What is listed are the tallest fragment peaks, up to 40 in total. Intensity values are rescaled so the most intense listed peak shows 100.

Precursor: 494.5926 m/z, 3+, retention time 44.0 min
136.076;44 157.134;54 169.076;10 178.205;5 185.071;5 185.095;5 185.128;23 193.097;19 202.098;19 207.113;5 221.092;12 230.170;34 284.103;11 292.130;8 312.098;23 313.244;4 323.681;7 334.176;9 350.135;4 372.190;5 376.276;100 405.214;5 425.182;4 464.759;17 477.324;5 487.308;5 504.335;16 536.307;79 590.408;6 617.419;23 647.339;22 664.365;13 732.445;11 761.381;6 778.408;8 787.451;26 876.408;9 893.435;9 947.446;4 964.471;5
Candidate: ALLGYADNQC[Carbamidomethyl]K[TMT6plex], probability 99%
Formula: C61[13C]4H105N16[15N]O20S
Calculated mass: 1480.7547 Da
Share of listed intensity explained: 69%
Backbone bonds with an ion: 7 of 10
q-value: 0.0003
Protein match: Glyoxalase domain-containing protein 4 (Glod4, Q9CPV4)
Location: 173-183
Organism: Mus musculus
Order taken from the database: A1-L2, L3-Y5
Marked peaks:
imm. Y	136.08
a2	157.13
b2	185.13
internal GY-CO	193.10
internal GY	221.09
whole tag	230.17
internal GYA	292.13
internal LGY	334.18
internal YAD	350.14
y1	376.28
internal LGYA	405.21
y2	536.31
y3-NH3	647.34
y3	664.37
y4-NH3	761.38
y4	778.41
y5-NH3	876.41
y5	893.44
y6-NH3	947.45
y6	964.47

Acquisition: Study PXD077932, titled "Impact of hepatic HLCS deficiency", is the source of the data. The specimen is from Mus musculus. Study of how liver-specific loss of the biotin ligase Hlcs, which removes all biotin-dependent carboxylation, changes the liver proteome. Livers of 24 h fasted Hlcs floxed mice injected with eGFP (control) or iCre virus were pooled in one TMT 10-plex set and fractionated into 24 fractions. Experimental condition: run type: fraction series; material: liver; genotype: Hlcs floxed; time: 24 h fasted; tmt mix: eGFP-injected control and iCre-injected Hlcs liver knockout; fraction: 16. Cleaved with trypsin. Instrument: Orbitrap Fusion Lumos; fragmentation: HCD.